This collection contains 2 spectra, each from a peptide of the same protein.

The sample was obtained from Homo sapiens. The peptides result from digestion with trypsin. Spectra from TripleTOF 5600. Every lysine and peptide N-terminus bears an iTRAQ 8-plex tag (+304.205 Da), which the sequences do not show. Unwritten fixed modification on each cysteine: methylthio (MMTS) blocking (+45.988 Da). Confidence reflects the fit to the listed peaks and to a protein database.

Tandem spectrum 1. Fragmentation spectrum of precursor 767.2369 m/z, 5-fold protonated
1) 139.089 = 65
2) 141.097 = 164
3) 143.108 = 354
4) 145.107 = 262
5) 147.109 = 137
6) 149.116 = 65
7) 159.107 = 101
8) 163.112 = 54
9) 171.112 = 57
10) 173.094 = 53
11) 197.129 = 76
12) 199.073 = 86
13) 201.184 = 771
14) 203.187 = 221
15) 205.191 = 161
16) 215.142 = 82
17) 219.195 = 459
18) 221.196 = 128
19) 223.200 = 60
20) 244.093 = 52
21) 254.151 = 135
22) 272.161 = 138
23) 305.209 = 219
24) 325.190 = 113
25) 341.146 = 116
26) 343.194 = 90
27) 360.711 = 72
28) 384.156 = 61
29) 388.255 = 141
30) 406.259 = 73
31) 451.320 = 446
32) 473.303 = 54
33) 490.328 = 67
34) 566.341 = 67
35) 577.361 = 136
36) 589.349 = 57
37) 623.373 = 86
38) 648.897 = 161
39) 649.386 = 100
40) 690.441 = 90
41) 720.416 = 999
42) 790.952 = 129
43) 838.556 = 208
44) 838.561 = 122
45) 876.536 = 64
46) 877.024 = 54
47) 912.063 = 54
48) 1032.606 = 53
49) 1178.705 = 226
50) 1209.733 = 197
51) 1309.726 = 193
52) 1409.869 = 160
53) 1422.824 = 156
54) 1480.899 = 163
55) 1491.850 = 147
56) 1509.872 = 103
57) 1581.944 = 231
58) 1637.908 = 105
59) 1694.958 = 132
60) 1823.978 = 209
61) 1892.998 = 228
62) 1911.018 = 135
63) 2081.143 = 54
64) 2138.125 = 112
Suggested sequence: TKPQDMISAGGESVAGITAISGKPGDK (prob. 99%)
Annotation:
1) 139.089 = 65 [none]
2) 141.097 = 164 [none]
3) 143.108 = 354 [none]
4) 145.107 = 262 [none]
5) 147.109 = 137 [none]
6) 149.116 = 65 [none]
7) 159.107 = 101 [none]
8) 163.112 = 54 [none]
9) 171.112 = 57 [internal VA]
10) 173.094 = 53 [internal TA]
11) 197.129 = 76 [none]
12) 199.073 = 86 [none]
13) 201.184 = 771 [none]
14) 203.187 = 221 [none]
15) 205.191 = 161 [none]
16) 215.142 = 82 [none]
17) 219.195 = 459 [none]
18) 221.196 = 128 [none]
19) 223.200 = 60 [none]
20) 244.093 = 52 [internal QD]
21) 254.151 = 135 [internal ISA-H2O]
22) 272.161 = 138 [internal ISA]
23) 305.209 = 219 [none]
24) 325.190 = 113 [none]
25) 341.146 = 116 [internal PQD]
26) 343.194 = 90 [none]
27) 360.711 = 72 [y4(2+)]
28) 384.156 = 61 [none]
29) 388.255 = 141 [none]
30) 406.259 = 73 [b1]
31) 451.320 = 446 [y1]
32) 473.303 = 54 [none]
33) 490.328 = 67 [internal GK]
34) 566.341 = 67 [y2]
35) 577.361 = 136 [internal SGK]
36) 589.349 = 57 [none]
37) 623.373 = 86 [y3]
38) 648.897 = 161 [y7(2+)]
39) 649.386 = 100 [none]
40) 690.441 = 90 [none]
41) 720.416 = 999 [y4]
42) 790.952 = 129 [b9(2+)]
43) 838.556 = 208 [none]
44) 838.561 = 122 [b2]
45) 876.536 = 64 [y12(2+)]
46) 877.024 = 54 [none]
47) 912.063 = 54 [y13(2+)]
48) 1032.606 = 53 [none]
49) 1178.705 = 226 [b5]
50) 1209.733 = 197 [y6]
51) 1309.726 = 193 [b6]
52) 1409.869 = 160 [y8]
53) 1422.824 = 156 [b7]
54) 1480.899 = 163 [y9]
55) 1491.850 = 147 [b8-H2O]
56) 1509.872 = 103 [b8]
57) 1581.944 = 231 [y10]
58) 1637.908 = 105 [b10]
59) 1694.958 = 132 [b11]
60) 1823.978 = 209 [b12]
61) 1892.998 = 228 [b13-H2O]
62) 1911.018 = 135 [b13]
63) 2081.143 = 54 [b15]
64) 2138.125 = 112 [b16]

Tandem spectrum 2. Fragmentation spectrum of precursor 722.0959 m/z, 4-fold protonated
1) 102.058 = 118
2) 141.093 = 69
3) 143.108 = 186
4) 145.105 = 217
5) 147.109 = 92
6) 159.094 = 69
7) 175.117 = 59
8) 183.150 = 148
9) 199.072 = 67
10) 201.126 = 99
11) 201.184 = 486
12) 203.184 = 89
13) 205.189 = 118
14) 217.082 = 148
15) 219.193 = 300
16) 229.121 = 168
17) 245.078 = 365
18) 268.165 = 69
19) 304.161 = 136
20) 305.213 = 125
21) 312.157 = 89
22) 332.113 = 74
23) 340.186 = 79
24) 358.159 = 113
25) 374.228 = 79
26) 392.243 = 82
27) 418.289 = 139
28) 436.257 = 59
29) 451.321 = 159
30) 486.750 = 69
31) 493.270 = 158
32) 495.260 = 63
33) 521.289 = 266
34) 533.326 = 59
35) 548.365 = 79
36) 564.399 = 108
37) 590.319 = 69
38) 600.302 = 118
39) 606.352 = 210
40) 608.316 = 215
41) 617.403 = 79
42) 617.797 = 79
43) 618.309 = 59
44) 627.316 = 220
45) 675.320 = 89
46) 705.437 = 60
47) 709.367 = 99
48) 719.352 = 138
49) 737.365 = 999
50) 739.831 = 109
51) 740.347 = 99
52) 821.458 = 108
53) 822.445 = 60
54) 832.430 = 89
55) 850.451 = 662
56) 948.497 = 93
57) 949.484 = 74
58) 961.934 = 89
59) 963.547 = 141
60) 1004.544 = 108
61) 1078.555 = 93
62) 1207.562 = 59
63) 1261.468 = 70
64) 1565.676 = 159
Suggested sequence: SESELIDELSEDFDRSECK (prob. 99%)
Annotation:
1) 102.058 = 118 [none]
2) 141.093 = 69 [none]
3) 143.108 = 186 [none]
4) 145.105 = 217 [none]
5) 147.109 = 92 [none]
6) 159.094 = 69 [none]
7) 175.117 = 59 [none]
8) 183.150 = 148 [none]
9) 199.072 = 67 [none]
10) 201.126 = 99 [none]
11) 201.184 = 486 [none]
12) 203.184 = 89 [none]
13) 205.189 = 118 [none]
14) 217.082 = 148 [none]
15) 219.193 = 300 [none]
16) 229.121 = 168 [none]
17) 245.078 = 365 [none]
18) 268.165 = 69 [none]
19) 304.161 = 136 [none]
20) 305.213 = 125 [whole tag]
21) 312.157 = 89 [none]
22) 332.113 = 74 [none]
23) 340.186 = 79 [none]
24) 358.159 = 113 [internal IDE]
25) 374.228 = 79 [none]
26) 392.243 = 82 [b1]
27) 418.289 = 139 [none]
28) 436.257 = 59 [none]
29) 451.321 = 159 [y1]
30) 486.750 = 69 [y5(2+)]
31) 493.270 = 158 [none]
32) 495.260 = 63 [none]
33) 521.289 = 266 [b2]
34) 533.326 = 59 [none]
35) 548.365 = 79 [none]
36) 564.399 = 108 [none]
37) 590.319 = 69 [b3-H2O]
38) 600.302 = 118 [none]
39) 606.352 = 210 [none]
40) 608.316 = 215 [b3]
41) 617.403 = 79 [none]
42) 617.797 = 79 [y7(2+)]
43) 618.309 = 59 [none]
44) 627.316 = 220 [none]
45) 675.320 = 89 [y8(2+)]
46) 705.437 = 60 [none]
47) 709.367 = 99 [a4]
48) 719.352 = 138 [b4-H2O]
49) 737.365 = 999 [b4]
50) 739.831 = 109 [y9(2+)]
51) 740.347 = 99 [none]
52) 821.458 = 108 [none]
53) 822.445 = 60 [none]
54) 832.430 = 89 [b5-H2O]
55) 850.451 = 662 [b5]
56) 948.497 = 93 [none]
57) 949.484 = 74 [none]
58) 961.934 = 89 [y13(2+)]
59) 963.547 = 141 [b6]
60) 1004.544 = 108 [none]
61) 1078.555 = 93 [b7]
62) 1207.562 = 59 [none]
63) 1261.468 = 70 [none]
64) 1565.676 = 159 [y10]

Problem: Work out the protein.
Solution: Calpastatin (CAST, P20810).

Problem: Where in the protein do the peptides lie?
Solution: TKPQDMISAGGESVAGITAISGKPGDK (101-127), SESELIDELSEDFDRSECK (364-382).

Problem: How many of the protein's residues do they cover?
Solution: Coverage: 46 of 708 residues, 6%.